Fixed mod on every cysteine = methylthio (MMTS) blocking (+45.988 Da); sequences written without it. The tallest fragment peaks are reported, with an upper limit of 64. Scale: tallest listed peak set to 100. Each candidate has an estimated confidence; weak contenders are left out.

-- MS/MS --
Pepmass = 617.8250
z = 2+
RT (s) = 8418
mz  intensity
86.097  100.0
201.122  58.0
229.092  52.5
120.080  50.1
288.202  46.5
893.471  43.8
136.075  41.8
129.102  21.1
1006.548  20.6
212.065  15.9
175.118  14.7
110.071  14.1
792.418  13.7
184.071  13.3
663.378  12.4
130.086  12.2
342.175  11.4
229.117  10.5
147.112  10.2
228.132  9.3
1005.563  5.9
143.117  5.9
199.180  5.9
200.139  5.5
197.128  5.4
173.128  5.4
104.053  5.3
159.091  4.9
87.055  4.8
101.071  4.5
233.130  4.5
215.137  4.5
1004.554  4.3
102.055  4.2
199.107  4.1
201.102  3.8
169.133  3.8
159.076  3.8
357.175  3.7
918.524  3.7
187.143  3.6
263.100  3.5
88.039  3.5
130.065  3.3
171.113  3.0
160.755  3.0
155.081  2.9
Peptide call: NNITEIFDIR (very high)
Mods: none | Molecular formula: C54H87N15O18 | Error: +0.1 ppm | Explained intensity: 72% | Measured neutral mass: 1233.635 Da | Stretches of unproven order: I6-D8
Assignments: 86.097: imm L/I, 87.055: a_1, 88.039: imm D, 102.055: imm E, 120.080: imm F, 175.118: y_1, 187.143: int(IT-28), 197.128: int(IT-18), 200.139: int(NI-28), 201.122: int(DI-28), 212.065: b_2-17, 215.137: int(IT), 228.132: int(NI), 229.092: b_2, 229.117: int(DI), 263.100: int(FD), 288.202: y_2, 342.175: b_3, 663.378: y_5, 792.418: y_6, 893.471: y_7, 1006.548: y_8

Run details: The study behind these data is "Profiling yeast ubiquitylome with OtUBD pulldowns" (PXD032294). Species sampled: Saccharomyces cerevisiae. Peptides were produced with trypsin as the protease. Instrument for these spectra: Q Exactive.